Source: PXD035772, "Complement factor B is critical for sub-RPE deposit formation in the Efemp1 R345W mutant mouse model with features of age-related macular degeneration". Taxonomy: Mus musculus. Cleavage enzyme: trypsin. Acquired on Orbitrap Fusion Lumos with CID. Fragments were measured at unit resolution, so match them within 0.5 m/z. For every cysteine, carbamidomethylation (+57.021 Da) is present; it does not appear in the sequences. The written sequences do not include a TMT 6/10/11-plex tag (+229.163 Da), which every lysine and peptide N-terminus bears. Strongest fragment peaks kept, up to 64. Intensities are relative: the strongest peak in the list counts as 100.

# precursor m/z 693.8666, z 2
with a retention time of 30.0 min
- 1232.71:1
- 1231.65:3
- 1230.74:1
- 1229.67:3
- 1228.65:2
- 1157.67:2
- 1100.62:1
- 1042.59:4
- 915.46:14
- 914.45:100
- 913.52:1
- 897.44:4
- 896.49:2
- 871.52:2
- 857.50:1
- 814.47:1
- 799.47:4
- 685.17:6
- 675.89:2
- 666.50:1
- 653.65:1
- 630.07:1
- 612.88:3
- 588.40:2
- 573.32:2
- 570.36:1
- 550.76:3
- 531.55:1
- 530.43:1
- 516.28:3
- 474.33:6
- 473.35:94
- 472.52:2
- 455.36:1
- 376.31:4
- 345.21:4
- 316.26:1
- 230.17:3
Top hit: DGNGPEDPK - very high
Mods: only the fixed ones
Formula: C53[13C]8H97N13[15N]2O21
Theoretical neutral mass: 1385.7193 Da
Precursor mass error: -0.4 ppm
Share of listed intensity explained: 83%
Protein match: Opioid growth factor receptor (Ogfr, Q99PG2)
Protein positions: 464-472
Species: Mus musculus
Marked peaks: [(345.21, "b(1)"), (376.31, "y(1)"), (473.35, "y(2)"), (474.33, "y(2)+i"), (516.28, "b(3)"), (573.32, "b(4)"), (588.40, "y(3)"), (799.47, "b(6)"), (897.44, "b(7)-17"), (914.45, "b(7)"), (915.46, "b(7)+i"), (1042.59, "y(8)")]